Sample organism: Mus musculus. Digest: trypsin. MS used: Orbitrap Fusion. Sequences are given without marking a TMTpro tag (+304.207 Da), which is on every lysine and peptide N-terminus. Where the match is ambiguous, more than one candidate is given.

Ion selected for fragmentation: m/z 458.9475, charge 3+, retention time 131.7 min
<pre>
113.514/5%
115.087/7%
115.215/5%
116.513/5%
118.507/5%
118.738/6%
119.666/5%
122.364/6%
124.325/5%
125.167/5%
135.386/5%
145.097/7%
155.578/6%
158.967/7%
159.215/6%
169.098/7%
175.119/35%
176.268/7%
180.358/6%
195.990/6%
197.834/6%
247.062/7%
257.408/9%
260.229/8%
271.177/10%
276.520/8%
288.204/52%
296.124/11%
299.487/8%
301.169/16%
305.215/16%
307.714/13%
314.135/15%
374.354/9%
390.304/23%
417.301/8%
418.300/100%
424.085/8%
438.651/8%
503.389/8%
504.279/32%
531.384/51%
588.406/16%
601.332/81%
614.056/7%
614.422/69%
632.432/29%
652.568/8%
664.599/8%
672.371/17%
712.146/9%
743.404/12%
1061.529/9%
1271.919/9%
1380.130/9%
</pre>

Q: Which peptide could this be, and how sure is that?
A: LLTAAPSELR 99%

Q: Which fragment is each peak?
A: y1 175.12 | y2 288.20 | y4 504.28 | y5 601.33 | y5++ 301.17 | y6 672.37 | y7 743.40 | b1 418.30 | b2 531.38 | b3 632.43 | y2-NH3 271.18 | b3-H2O 614.42 | a1 390.30 | a2 503.39 | internal-AP 169.10 | internal-PSE-H2O 296.12 | internal-PSE 314.14 | tag ion 305.22

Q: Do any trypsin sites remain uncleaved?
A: Missed cleavages: none.

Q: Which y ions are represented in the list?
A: y1, y2, y4, y5, y6 and y7.

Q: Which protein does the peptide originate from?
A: RIKEN cDNA 2410002F23 gene (2410002F23Rik, Q3TE80), residues 159 to 168.